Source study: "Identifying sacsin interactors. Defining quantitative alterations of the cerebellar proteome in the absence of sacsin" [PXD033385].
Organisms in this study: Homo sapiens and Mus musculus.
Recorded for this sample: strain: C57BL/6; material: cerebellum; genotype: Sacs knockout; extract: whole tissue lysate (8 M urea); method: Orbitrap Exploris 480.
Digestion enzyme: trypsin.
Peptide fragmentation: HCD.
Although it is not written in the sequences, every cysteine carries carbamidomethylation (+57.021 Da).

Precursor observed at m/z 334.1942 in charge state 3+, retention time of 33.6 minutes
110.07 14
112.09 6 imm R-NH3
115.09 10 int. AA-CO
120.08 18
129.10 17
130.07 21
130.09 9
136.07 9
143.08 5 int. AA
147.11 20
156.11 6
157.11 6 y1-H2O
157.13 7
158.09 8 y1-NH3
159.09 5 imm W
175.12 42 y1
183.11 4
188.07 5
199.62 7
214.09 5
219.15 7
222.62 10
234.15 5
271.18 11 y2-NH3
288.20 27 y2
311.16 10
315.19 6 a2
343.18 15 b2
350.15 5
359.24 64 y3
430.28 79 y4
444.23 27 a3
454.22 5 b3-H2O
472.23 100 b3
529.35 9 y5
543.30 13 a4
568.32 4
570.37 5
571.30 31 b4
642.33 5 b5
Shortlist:
1. RWEVAALR, probability 99%
Modifications: none
Chemical formula: C45H73N15O11
Bonds covered: 6 of 7
Taxon: Mus musculus